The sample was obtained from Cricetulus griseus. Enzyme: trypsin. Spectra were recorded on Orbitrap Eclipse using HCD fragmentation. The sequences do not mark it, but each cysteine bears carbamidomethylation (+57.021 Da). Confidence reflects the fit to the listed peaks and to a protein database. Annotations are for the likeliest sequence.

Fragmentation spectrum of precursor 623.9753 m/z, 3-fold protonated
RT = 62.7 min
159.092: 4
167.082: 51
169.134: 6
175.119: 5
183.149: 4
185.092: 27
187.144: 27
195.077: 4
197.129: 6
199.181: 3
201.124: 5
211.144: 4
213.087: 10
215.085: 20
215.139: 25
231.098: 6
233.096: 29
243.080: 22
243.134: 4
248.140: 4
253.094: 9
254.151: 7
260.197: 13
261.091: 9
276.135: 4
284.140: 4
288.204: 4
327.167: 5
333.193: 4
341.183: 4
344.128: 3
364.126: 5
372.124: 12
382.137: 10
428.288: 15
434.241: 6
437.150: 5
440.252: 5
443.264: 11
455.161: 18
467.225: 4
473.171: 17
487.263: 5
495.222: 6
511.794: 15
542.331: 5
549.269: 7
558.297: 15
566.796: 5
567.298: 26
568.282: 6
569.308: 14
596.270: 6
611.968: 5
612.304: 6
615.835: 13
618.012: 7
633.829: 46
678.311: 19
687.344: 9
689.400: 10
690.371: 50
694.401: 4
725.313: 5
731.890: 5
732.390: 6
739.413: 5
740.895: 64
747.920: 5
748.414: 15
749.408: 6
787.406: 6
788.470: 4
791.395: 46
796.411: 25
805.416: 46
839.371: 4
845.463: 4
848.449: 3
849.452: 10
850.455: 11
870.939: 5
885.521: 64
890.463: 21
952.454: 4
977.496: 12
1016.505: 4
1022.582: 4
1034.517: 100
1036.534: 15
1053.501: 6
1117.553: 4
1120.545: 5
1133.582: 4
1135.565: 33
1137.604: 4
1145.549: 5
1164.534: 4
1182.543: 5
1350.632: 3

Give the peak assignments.
260.197 y2 +IK
428.288 y4 +PA
542.331 y5 +N
689.400 y6 +F
788.470 y7 +V
885.521 y8 +P
443.264 y8++
1022.582 y9 +H
511.794 y9++
1137.604 y10 +D
569.308 y10++
633.829 y11++ +E
690.371 y12++ +L
740.895 y13++ +T
805.416 y14++ +E
870.939 y15++ +M
261.091 b2 +EM
731.890 y13-H2O++
796.411 y14-H2O++
243.080 b2-H2O
372.124 b3-H2O
473.171 b4-H2O
233.096 a2
364.126 internal-EDH-H2O
382.137 internal-EDH
495.222 internal-LEDH
732.390 y13-H2O++ iso1

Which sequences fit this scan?
EMETLEDHPVFNPAIK (prob. 99%)

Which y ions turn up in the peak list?
y2, y4, y5, y6, y7, y8, y9, y10, y11, y12, y13, y14 and y15.

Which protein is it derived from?
ATP-dependent RNA helicase DHX29 (DHX29, A0A061IH80), residues 300 to 315.